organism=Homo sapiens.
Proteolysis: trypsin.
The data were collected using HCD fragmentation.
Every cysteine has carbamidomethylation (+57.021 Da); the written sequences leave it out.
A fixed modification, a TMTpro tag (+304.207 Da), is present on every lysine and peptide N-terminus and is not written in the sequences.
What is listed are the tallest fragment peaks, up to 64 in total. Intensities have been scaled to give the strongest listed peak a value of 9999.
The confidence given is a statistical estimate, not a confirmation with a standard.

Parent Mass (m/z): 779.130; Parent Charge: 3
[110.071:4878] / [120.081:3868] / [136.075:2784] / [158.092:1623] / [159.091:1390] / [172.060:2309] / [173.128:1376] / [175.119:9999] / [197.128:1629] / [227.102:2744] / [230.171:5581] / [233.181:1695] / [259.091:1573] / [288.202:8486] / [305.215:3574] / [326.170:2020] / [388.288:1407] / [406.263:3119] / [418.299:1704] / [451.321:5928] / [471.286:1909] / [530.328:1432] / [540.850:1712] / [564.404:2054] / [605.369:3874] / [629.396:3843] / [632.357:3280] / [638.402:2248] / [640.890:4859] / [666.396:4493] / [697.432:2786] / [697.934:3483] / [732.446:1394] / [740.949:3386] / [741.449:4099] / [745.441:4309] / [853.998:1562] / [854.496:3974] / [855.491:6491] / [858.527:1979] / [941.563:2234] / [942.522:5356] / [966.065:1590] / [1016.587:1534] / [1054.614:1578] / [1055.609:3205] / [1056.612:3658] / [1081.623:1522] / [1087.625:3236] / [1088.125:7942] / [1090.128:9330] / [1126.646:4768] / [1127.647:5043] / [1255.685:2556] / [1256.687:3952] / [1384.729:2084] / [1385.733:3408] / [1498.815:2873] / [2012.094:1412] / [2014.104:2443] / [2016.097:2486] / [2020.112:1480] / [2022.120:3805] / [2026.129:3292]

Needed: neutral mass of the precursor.
Computed: 2334.368 Da. Method: (m/z − 1.00728) × 3.

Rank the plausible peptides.
TKLEEALSPEVLELR - 0.99

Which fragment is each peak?
175.119 y(1)+; 288.202 y(2)+; 855.491 y(7)+; 942.522 y(8)+; 1127.647 y(10)+ M+1; 640.890 b(6)++; 1126.646 y(10)+; 741.449 b(8)++ M+1; 1256.687 y(11)+ M+1; 605.369 b(5)++; 629.396 y(5)+; 1056.612 y(9)+ M+1; 305.215 tag ion; 697.934 b(7)++ M+1; 1385.733 y(12)+ M+1; 740.949 b(8)++; 1055.609 y(9)+; 406.263 b(1)+; 697.432 b(7)++; 1255.685 y(11)+; 1384.729 y(12)+; 326.170 int PEV; 540.850 b(4)++; 158.092 y(1)-NH3+; 853.998 b(10)++; 530.328 y(4)+

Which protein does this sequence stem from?
BolA-like protein 1 (BOLA1, Q9Y3E2), residues 38 to 52.

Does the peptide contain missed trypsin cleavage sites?
Uncut after K2; total 1.

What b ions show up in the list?
b1, b4, b5, b6, b7, b8 and b10.